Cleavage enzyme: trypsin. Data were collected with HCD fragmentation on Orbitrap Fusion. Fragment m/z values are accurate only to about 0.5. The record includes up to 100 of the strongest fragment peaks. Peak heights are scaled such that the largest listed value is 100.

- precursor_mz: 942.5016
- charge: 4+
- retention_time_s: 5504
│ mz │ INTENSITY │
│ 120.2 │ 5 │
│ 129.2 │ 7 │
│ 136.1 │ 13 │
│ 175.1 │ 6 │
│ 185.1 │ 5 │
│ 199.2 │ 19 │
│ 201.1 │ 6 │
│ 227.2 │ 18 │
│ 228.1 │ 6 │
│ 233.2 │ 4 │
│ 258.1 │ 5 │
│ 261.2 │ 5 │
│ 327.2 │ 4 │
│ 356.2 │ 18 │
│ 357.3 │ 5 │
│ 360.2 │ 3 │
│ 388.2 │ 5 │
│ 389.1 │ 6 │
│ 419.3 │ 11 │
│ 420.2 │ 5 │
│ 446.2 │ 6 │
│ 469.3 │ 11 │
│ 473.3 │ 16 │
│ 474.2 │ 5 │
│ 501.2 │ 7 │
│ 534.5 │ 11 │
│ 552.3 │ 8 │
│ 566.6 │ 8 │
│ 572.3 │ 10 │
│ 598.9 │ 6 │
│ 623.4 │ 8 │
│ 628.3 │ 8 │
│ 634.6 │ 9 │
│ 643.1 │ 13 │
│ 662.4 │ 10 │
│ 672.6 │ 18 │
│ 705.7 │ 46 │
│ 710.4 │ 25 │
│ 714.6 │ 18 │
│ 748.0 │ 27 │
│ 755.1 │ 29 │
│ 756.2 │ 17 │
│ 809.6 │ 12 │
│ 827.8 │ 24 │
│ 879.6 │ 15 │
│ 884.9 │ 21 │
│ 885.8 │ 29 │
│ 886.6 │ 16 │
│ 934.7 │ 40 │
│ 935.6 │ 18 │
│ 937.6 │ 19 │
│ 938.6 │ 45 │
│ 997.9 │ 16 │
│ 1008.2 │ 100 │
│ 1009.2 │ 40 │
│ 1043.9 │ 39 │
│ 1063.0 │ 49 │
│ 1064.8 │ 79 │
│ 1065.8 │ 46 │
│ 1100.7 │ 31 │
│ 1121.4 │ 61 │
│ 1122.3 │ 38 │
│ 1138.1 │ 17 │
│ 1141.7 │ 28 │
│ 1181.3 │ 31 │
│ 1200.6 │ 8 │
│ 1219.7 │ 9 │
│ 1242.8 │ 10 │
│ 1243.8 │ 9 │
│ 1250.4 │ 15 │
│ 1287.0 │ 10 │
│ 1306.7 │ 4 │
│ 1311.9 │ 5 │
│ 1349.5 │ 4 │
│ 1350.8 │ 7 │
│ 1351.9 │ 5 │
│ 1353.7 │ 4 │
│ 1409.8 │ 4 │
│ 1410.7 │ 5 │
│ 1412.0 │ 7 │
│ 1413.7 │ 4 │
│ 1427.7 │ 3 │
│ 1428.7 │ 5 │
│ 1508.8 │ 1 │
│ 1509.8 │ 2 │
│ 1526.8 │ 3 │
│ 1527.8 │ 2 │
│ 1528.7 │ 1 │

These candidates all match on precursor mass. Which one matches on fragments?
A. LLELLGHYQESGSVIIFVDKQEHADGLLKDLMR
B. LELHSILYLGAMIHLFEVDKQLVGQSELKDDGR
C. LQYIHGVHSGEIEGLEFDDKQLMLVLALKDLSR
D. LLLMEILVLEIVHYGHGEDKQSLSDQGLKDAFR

Candidate A. For the b and y ions, the match counts are 39 for A, 6 for B, 6 for C and 9 for D.

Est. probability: 99%
Identified fragments:
175.1 → y1
419.3 → y3
662.4 → y5
388.2 → y6 2+
473.3 → y8 2+
566.6 → y10 2+
884.9 → y15 2+
934.7 → y16 2+
623.4 → y16 3+
1008.2 → y17 2+
672.6 → y17 3+
1064.8 → y18 2+
710.4 → y18 3+
1121.4 → y19 2+
1242.8 → y22 2+
1350.8 → y24 2+
997.9 → y26 3+
1043.9 → y27 3+
1063.0 → y28 3+
1100.7 → y29 3+
1138.1 → y30 3+
1181.3 → y31 3+
227.2 → b2
356.2 → b3
469.3 → b4
598.9 → b10 2+
1427.7 → b13
714.6 → b13 2+
1526.8 → b14
1250.4 → b22 2+
879.6 → b23 3+
1412.0 → b25 2+
1409.8 → b13-H2O
1410.7 → b13-NH3
1509.8 → b14-NH3
199.2 → a2
534.5 → y4 or b9 2+
748.0 → y19 3+ or b20 3+
120.2 → immonium F
136.1 → immonium Y
357.3 → b3 isotope
1527.8 → b14 isotope